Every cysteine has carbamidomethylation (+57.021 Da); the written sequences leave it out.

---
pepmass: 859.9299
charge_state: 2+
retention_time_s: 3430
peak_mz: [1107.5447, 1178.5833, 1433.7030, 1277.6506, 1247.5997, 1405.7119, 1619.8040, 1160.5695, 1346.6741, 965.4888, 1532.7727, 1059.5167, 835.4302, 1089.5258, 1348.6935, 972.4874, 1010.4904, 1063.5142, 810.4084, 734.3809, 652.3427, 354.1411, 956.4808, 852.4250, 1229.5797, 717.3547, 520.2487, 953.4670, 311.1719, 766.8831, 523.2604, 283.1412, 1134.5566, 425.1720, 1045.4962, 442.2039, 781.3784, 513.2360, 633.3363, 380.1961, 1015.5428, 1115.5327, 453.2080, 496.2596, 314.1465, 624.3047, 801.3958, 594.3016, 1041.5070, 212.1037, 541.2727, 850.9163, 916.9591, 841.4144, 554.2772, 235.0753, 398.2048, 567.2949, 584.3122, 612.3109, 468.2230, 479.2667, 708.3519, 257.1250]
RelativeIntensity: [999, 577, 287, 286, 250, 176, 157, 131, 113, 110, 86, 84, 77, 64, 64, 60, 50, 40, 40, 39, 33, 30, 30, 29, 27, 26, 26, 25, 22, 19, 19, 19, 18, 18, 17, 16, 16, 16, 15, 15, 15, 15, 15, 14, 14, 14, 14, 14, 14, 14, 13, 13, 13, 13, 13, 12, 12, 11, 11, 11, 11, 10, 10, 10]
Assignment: GGAQGAVAPGTAEATTGFR
Est. probability: 99%
Molecular formula: C72H115N23O26; Theoretical neutral mass: 1717.8384 Da; Error: +4.0 ppm; Backbone bonds with an ion: 10 of 18; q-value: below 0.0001; Protein: Signal recognition particle subunit SRP72 (BN1205_055460, V4Z883); Species: Toxoplasma gondii; Stretches of unproven order: G1-Q4, A14-R19
Annotation:
652.3427  y6
781.3784  y7
852.4250  y8
953.4670  y9
1010.4904  y10
1107.5447  y11
554.2772  y11^2+
1178.5833  y12
1277.6506  y13
1348.6935  y14
1405.7119  y15
314.1465  b4
442.2039  b6
541.2727  b7
612.3109  b8
1089.5258  y11-H2O
1160.5695  y12-H2O
354.1411  b5-NH3
523.2604  b7-H2O
594.3016  b8-H2O
584.3122  a8
850.9163  prec-H2O^2+
257.1250  internal GAQ

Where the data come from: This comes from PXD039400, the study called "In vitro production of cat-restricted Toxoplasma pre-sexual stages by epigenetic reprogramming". Species in the dataset: Homo sapiens and Toxoplasma gondii RH. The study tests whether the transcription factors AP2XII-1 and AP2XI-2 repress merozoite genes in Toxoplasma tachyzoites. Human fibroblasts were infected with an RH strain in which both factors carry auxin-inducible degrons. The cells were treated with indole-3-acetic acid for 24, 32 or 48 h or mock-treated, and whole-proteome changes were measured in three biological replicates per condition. Sample details: strain: RH AP2XII-1 mAID / AP2XI-2 mAID; material: infected human foreskin fibroblast cells; genotype: AP2XII-1 and AP2XI-2 conditional double knockdown (auxin-inducible degron); treatment: indole-3-acetic acid (AP2 depletion); time: 48 h; medium: DMEM with 10% fetal bovine serum. Protease for the digest: trypsin. The peptides were measured on Q Exactive HF.